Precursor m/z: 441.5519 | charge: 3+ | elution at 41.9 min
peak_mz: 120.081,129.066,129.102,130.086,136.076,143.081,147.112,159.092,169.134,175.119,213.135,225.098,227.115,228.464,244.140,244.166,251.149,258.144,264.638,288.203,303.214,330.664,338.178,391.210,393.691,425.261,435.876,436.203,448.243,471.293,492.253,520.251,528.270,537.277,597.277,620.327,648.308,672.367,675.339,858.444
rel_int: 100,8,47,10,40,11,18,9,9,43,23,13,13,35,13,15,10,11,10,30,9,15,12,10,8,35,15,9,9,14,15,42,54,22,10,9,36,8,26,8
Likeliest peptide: SRFEQFCHLR, near certain, 99%
Modified residues: none; Theoretical neutral mass: 1321.6350 Da; Mass error: -0.8 ppm; Explained intensity: 58%; Source protein: Insulin receptor substrate 4 (IRS4, O14654); Protein's organism: Homo sapiens
Fragment ions:
ion	m/z
immonium F	120.081
y_1+	175.119
y_3++	213.135
b_2-NH3+	227.115
b_2+	244.140
internal HL	251.149
y_4++	264.638
y_2+	288.203
b_3+	391.210
y_6-NH3++	393.691
y_3+	425.261
precursor-NH3+++	435.876
a_4+	492.253
b_4+	520.251
y_4+	528.270
b_5+	648.308
y_5+	675.339

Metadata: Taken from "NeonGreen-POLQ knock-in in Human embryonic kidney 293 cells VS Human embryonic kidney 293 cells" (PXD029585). Sample: Homo sapiens. Recorded for this sample: strain: HEK-293T; material: nuclear extract; extract: mNeonGreen-Trap immunoprecipitation. Proteins were cut into peptides with trypsin. Instrument and fragmentation method: Orbitrap Exploris 480, HCD.